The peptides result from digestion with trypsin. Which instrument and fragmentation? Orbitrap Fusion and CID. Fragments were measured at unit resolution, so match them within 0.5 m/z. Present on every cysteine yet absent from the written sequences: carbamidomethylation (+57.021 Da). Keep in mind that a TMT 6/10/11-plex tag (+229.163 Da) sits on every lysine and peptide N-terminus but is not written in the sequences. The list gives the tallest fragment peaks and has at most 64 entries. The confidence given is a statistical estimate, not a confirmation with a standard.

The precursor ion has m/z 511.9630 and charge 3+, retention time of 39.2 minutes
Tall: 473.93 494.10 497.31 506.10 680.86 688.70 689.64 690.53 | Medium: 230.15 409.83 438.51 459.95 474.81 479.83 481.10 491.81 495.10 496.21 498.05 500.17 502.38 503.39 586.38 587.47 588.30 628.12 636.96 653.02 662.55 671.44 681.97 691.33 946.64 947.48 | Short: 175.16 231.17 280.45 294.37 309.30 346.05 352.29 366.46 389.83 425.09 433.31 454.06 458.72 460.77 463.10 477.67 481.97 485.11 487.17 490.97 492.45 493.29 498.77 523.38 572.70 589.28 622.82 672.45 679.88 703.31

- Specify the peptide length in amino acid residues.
  Peptide length = 11 residues.

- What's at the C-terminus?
  Arginine, symbol R.

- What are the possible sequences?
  {"KGSSGAPQTSR": "99%"}

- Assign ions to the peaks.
  y1 175.16, y5 588.30, b3++ 366.46, b4++ 409.83, b5++ 438.51, b6 946.64, b6++ 473.93, b8++ 586.38, b9++ 636.96, b10++ 680.86, b9-H2O++ 628.12, b10-H2O++ 671.44, precursor-H2O+++ 506.10, y5 iso1 589.28

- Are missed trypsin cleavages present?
  Count: 1. Location: after K1.

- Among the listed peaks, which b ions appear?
  b3, b4, b5, b6, b8, b9 and b10.